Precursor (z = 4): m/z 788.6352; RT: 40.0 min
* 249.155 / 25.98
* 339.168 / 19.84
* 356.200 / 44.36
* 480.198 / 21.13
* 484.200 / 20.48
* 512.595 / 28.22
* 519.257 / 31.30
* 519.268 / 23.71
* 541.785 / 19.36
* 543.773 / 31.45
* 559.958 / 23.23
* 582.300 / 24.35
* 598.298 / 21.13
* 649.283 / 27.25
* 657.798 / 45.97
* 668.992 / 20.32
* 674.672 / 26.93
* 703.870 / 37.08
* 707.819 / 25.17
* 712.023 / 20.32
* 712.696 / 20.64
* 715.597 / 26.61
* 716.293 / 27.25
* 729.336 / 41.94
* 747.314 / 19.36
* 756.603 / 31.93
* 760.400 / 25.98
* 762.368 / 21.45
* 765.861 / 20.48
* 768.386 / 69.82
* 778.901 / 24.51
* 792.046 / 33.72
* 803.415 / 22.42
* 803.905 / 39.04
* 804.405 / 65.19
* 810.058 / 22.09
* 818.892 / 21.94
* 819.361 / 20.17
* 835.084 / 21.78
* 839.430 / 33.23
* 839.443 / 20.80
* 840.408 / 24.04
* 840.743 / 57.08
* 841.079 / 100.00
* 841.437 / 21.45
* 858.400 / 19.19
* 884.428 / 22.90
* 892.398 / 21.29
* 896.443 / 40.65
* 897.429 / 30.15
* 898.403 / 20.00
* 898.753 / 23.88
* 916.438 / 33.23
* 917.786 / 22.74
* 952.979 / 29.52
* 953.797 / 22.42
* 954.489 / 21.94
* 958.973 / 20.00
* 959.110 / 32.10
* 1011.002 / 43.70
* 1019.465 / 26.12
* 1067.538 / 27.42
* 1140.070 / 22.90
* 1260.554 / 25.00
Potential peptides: {"IYQNIQDGSLDLNAAESGVQ[Deamidated]HKPSAPQGGR": "45%", "IYQNIQDGSLDLNAAESGVQHKPSAPQ[Deamidated]GGR": "40%"}
Too few site-determining ions to place the modification firmly.
Protein's organism: Homo sapiens; Measured neutral mass: 3150.512 Da
Ion assignments under the best match:
* 249.155 / 25.98 <a2>
* 339.168 / 19.84 <unassigned>
* 356.200 / 44.36 <unassigned>
* 480.198 / 21.13 <unassigned>
* 484.200 / 20.48 <unassigned>
* 512.595 / 28.22 <y15 3+>
* 519.257 / 31.30 <b4>
* 519.268 / 23.71 <unassigned>
* 541.785 / 19.36 <unassigned>
* 543.773 / 31.45 <unassigned>
* 559.958 / 23.23 <y17 3+>
* 582.300 / 24.35 <y11 2+>
* 598.298 / 21.13 <unassigned>
* 649.283 / 27.25 <unassigned>
* 657.798 / 45.97 <unassigned>
* 668.992 / 20.32 <unassigned>
* 674.672 / 26.93 <unassigned>
* 703.870 / 37.08 <y14 2+>
* 707.819 / 25.17 <unassigned>
* 712.023 / 20.32 <unassigned>
* 712.696 / 20.64 <unassigned>
* 715.597 / 26.61 <unassigned>
* 716.293 / 27.25 <unassigned>
* 729.336 / 41.94 <unassigned>
* 747.314 / 19.36 <unassigned>
* 756.603 / 31.93 <unassigned>
* 760.400 / 25.98 <b6>
* 762.368 / 21.45 <unassigned>
* 765.861 / 20.48 <unassigned>
* 768.386 / 69.82 <y15 2+>
* 778.901 / 24.51 <unassigned>
* 792.046 / 33.72 <unassigned>
* 803.415 / 22.42 <unassigned>
* 803.905 / 39.04 <y16 2+>
* 804.405 / 65.19 <y16 2+ M+1>
* 810.058 / 22.09 <unassigned>
* 818.892 / 21.94 <unassigned>
* 819.361 / 20.17 <unassigned>
* 835.084 / 21.78 <unassigned>
* 839.430 / 33.23 <y17 2+>
* 839.443 / 20.80 <unassigned>
* 840.408 / 24.04 <unassigned>
* 840.743 / 57.08 <y25 3+>
* 841.079 / 100.00 <y25 3+ M+1>
* 841.437 / 21.45 <unassigned>
* 858.400 / 19.19 <b7-NH3>
* 884.428 / 22.90 <unassigned>
* 892.398 / 21.29 <unassigned>
* 896.443 / 40.65 <y18 2+>
* 897.429 / 30.15 <unassigned>
* 898.403 / 20.00 <unassigned>
* 898.753 / 23.88 <unassigned>
* 916.438 / 33.23 <y27 3+>
* 917.786 / 22.74 <unassigned>
* 952.979 / 29.52 <y19 2+>
* 953.797 / 22.42 <unassigned>
* 954.489 / 21.94 <unassigned>
* 958.973 / 20.00 <unassigned>
* 959.110 / 32.10 <unassigned>
* 1011.002 / 43.70 <unassigned>
* 1019.465 / 26.12 <b9>
* 1067.538 / 27.42 <unassigned>
* 1140.070 / 22.90 <unassigned>
* 1260.554 / 25.00 <unassigned>

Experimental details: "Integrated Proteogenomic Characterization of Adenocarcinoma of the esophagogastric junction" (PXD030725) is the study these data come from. The sample is from Homo sapiens. Tissue ground under liquid nitrogen, lysed, TCA precipitated, trypsin digested; phosphopeptides enriched by IMAC; nanoElute reversed-phase gradient, timsTOF Pro in PASEF mode. Conditions of this sample: material: esophagogastric junction tissue. Digested with trypsin.